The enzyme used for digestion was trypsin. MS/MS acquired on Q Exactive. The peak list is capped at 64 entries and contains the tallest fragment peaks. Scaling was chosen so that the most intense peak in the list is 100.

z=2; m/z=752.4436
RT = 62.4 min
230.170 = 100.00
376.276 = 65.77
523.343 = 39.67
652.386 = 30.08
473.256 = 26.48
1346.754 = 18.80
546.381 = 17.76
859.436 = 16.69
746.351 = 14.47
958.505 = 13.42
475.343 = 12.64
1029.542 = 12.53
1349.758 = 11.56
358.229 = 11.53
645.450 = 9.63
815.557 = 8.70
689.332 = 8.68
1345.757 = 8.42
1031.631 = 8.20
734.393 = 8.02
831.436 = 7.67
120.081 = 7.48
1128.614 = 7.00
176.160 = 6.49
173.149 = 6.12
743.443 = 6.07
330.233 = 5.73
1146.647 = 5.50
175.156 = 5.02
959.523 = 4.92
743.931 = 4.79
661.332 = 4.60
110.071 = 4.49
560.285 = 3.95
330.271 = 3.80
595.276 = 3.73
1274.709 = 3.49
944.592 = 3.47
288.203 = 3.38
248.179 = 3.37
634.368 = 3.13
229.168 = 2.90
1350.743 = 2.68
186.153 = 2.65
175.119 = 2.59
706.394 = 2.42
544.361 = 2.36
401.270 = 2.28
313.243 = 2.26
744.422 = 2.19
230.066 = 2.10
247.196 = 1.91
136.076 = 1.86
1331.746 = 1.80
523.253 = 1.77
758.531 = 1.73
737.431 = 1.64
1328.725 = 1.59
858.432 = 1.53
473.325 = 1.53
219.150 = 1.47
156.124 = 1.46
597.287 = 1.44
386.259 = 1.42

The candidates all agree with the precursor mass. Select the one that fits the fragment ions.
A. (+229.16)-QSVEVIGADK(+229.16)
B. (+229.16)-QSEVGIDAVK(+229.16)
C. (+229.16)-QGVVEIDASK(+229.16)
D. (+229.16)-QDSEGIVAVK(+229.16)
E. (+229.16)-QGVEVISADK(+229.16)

Candidate D.

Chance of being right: 0.99
Explained peaks:
376.276,y1
475.343,y2
546.381,y3
645.450,y4
758.531,y5
815.557,y6
944.592,y7
1031.631,y8
1146.647,y9
358.229,b1
473.256,b2
560.285,b3
689.332,b4
746.351,b5
859.436,b6
958.505,b7
1029.542,b8
1128.614,b9
330.233,a1
661.332,a4
831.436,a6
743.443,parent-H2O^2
743.931,parent-NH3^2
230.170,tag ion